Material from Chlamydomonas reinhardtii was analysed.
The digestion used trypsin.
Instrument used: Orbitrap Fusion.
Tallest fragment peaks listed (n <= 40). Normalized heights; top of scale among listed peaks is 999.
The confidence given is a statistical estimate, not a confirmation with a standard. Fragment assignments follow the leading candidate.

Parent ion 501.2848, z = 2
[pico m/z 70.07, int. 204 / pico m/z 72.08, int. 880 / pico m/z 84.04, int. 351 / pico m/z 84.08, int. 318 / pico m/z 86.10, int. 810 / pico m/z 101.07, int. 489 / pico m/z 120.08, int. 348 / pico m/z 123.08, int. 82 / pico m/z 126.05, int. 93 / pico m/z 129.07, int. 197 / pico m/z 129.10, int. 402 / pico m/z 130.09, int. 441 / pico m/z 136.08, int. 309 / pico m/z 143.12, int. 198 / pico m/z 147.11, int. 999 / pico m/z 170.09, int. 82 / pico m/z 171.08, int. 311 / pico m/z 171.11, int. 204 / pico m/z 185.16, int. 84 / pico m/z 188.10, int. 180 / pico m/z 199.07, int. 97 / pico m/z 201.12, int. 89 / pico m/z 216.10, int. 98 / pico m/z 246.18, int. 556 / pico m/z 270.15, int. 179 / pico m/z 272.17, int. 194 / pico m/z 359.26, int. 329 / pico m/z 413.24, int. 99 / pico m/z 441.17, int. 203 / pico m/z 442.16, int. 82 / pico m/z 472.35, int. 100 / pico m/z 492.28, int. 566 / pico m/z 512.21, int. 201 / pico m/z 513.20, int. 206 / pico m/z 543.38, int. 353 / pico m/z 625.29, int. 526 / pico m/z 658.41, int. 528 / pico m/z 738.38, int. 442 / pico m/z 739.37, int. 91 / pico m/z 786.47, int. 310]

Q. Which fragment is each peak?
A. {"y1 +K": 147.11, "y2 +V": 246.18, "y3 +L": 359.26, "y4 +L": 472.35, "y5 +A": 543.38, "y6 +D": 658.41, "y8 +GA": 786.47, "b2 +QS": 216.10, "y1-H2O": 129.10, "y1-NH3": 130.09, "b2-NH3": 199.07, "b5-H2O": 441.17, "b5-NH3": 442.16, "b6-H2O": 512.21, "b6-NH3": 513.20, "b7-H2O": 625.29, "b8-H2O": 738.38, "b8-NH3": 739.37, "a1": 101.07, "a2": 188.10, "precursor-H2O^2+": 492.28, "internal GA": 129.07, "internal DALL": 413.24, "imm V": 72.08, "imm Q-NH3": 84.04, "imm K-NH3": 84.08, "imm L/I": 86.10}

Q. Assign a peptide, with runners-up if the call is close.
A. QSGADALLVK
Probability: 0.99
Could also be: n/a

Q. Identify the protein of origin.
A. indole-3-glycerol-phosphate synthase (CHLRE_13g575800v5, A0A2K3D004), residues 256 to 265.

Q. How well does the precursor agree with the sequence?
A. Error in ppm: -0.3 (calculated m/z 501.2849).

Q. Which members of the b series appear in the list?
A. b2.